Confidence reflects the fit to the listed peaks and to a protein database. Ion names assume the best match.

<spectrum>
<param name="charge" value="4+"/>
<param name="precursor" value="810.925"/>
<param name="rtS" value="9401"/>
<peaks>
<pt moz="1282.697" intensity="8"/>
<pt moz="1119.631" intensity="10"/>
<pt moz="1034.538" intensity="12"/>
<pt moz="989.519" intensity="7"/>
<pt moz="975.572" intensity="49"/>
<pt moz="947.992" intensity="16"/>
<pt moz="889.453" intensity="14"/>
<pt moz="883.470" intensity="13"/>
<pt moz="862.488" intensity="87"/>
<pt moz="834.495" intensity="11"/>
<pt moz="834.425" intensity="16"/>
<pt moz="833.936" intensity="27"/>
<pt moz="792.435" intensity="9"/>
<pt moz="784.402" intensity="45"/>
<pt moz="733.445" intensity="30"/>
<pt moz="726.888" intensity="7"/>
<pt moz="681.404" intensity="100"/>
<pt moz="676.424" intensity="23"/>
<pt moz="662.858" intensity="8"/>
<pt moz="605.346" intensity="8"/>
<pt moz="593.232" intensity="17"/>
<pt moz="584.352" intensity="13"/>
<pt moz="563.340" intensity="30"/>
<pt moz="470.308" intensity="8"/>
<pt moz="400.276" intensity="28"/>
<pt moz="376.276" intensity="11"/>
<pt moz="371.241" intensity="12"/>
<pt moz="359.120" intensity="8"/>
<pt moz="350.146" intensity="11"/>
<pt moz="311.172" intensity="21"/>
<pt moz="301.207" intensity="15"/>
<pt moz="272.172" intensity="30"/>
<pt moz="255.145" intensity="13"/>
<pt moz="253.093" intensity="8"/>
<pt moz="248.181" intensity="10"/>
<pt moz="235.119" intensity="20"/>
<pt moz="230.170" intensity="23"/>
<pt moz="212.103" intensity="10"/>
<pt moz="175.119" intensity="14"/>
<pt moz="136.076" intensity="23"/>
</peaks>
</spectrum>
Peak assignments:
ion	m/z
y6	681.404
b6	862.488
b7	975.572
b12^2	784.402
b5	733.445
y2	272.172
b3	563.340
b2	400.276
b13^2	833.936
tag ion	230.170
b4	676.424
Y immonium	136.076
int(PNV)	311.172
int(PH)	235.119
int(PHDQD)	593.232
b15^2	947.992
b1	301.207
y1	175.119
y2-NH3	255.145
b14^2	883.470
y5	584.352
y3	371.241
a6	834.495
int(PHD)	350.146
y10-CH4SO	1119.631
int(PN)	212.103
y7-NH3	792.435
int(DQD)	359.120
b10^2	662.858
b9^2	605.346
int(HD)	253.093
y11-CH4SO	1282.697
y4	470.308
b11^2	726.888
Suggested sequence: (+229.16)-AVYLGELPHDQDVVEYIM(+15.99)NQPNVVPR
Certainty: good, 90%
Modified residues: a TMT 6/10/11-plex tag on the N-terminus and oxidation on M18
Chemical formula: C142[13C]4H227N36[15N]O44S
Calculated mass: 3239.6488 Da
Share of listed intensity explained: 92%
Backbone bonds with an ion: 20 of 25
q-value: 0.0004
Protein match: UDP-glucose:glycoprotein glucosyltransferase 1 (UGGT1, Q9NYU2)
Residues: 669-694
Protein's organism: Homo sapiens
Order not fixed by the main ion series: P8-H9, Y16-Q20

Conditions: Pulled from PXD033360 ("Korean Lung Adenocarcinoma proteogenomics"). The sample was obtained from Homo sapiens. Digestion enzyme: trypsin. Instrument: Q Exactive, HCD.